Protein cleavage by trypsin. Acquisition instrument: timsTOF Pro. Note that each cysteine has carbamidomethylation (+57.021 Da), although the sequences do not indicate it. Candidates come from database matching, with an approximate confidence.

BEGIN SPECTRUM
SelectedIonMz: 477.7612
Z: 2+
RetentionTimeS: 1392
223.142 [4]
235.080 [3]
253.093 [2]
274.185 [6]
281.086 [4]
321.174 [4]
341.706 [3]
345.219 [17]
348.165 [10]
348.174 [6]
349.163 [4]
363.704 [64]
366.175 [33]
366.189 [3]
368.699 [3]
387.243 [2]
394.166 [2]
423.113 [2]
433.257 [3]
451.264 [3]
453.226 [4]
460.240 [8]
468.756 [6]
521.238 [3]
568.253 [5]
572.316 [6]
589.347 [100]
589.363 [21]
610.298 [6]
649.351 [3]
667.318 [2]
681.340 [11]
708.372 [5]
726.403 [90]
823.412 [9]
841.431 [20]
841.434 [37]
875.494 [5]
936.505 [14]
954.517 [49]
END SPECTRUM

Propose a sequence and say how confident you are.
1. LDHLMAVR | 0.99

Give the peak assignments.
y5 = 589.347 | y6 = 726.403 | y6 2+ = 363.704 | p = 954.517 | y7 = 841.434 | b3 = 366.175 | y3 = 345.219 | b6 = 681.340 | b3-H2O = 348.165 | y7-H2O = 823.412 | y5-NH3 = 572.316 | y2 = 274.185 | b5 = 610.298 | p-H2O 2+ = 468.756 | int(HLMA) = 453.226 | int(DH) = 253.093

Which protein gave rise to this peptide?
Zinc-dependent metalloprotease, MMP subfamily 2 (CCNA_03467, A0A0H3CF07), residues 548 to 555.